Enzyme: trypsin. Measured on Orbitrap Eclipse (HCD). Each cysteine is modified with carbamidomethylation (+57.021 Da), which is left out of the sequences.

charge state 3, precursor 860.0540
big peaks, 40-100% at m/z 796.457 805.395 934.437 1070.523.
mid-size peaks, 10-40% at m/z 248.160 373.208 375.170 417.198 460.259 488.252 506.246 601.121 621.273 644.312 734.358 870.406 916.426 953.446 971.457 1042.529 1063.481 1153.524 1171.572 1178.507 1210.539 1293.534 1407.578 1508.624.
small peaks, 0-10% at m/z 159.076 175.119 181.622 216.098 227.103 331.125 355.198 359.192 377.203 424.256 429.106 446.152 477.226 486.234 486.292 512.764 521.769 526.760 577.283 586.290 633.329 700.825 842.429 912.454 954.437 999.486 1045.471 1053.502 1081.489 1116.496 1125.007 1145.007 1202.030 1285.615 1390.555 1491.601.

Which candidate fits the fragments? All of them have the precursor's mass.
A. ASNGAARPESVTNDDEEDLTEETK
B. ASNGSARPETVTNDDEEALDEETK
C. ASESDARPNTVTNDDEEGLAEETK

Option B. Matched b and y ions stand at 7 for A, 26 for B and 6 for C.

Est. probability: 99%
What each peak is: y2 +TK 248.160, y3 +E 377.203, y4 +E 506.246, y5 +D 621.273, y6 +L 734.358, y7 +A 805.395, y8 +E 934.437, y9 +E 1063.481, y10 +D 1178.507, y11 +D 1293.534, y12 +N 1407.578, y13 +T 1508.624, y19++ 1081.489, y20++ +S 1125.007, y21++ +G 1153.524, y22++ +N 1210.539, b2 +AS 159.076, b7 644.312, b9 +PE 870.406, b10 +T 971.457, b10++ 486.234, b11 +V 1070.523, b12 +T 1171.572, b12++ 586.290, b13 +N 1285.615, b14++ +D 700.825, y3-H2O 359.192, y8-H2O 916.426, y9-H2O 1045.471, y12-NH3 1390.555, y13-NH3 1491.601, y20-NH3++ 1116.496, y21-NH3++ 1145.007, y22-NH3++ 1202.030, b10-H2O 953.446, b10-NH3 954.437, b10-H2O++ 477.226, b11-NH3 1053.502, b11-H2O++ 526.760, b12-H2O++ 577.283, a11 1042.529, int(TN) 216.098, int(PE) 227.103, int(TND) 331.125, int(TNDD) 446.152